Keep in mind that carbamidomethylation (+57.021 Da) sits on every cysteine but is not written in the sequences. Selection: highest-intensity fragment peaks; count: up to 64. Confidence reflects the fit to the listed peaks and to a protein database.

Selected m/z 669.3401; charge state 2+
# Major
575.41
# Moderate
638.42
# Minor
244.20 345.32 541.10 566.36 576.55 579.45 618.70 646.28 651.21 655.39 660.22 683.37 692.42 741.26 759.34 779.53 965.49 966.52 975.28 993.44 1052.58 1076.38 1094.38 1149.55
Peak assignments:
244.20  y2 +PK
345.32  y3 +T
579.45  y5 +SF
779.53  y7 +SL
1149.55  y10 +PSW
575.41  y10++
646.28  b6
759.34  b7 +L
993.44  b9 +SF
566.36  y10-H2O++
Candidates:
#1 TSPSWSLSFTPK	99%
Formula: C62H92N14O19; Calculated monoisotopic mass: 1336.6663 Da; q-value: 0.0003; Measured neutral mass: 1336.666 Da; Residues the ladder does not order: T1-S2, P3-W5, S8-F9, P11-K12

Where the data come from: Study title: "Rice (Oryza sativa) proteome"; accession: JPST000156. Source species: Oryza sativa. Experimental condition: material: undifferentiated cultured cells; extract: tryptic digest. Protease used: trypsin. MS used: LTQ Orbitrap. Expect fragment mass errors of up to 0.5 m/z.